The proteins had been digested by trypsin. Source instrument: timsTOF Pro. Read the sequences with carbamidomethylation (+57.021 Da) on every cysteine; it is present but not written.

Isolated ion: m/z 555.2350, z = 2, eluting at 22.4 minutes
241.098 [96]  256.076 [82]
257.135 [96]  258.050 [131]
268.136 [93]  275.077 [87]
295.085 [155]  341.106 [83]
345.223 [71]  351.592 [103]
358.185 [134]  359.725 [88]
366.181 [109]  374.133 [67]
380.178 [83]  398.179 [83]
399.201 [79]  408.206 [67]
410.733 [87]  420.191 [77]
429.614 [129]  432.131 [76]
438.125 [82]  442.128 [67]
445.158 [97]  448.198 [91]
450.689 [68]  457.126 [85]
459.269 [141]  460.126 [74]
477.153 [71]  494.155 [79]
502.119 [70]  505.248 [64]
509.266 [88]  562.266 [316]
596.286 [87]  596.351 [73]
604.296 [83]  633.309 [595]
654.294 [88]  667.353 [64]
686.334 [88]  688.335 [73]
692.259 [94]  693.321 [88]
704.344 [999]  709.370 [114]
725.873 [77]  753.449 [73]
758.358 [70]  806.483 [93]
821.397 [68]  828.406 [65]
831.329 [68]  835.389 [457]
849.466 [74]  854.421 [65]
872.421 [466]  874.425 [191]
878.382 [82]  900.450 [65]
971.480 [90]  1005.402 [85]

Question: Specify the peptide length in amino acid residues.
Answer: Residue count: 10.

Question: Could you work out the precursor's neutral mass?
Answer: (m/z − 1.00728) × 2 = 1108.455 Da.

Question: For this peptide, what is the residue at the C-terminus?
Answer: R = arginine.

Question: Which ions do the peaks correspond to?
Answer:
505.248	y(4)
562.266	y(5)
633.309	y(6)
704.344	y(7)
835.389	y(8)
275.077	b(2)
477.153	b(4)
686.334	y(7)-H2O
258.050	b(2)-NH3
460.126	b(4)-NH3

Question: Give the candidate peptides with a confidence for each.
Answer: NCMAAGWSGR (0.99)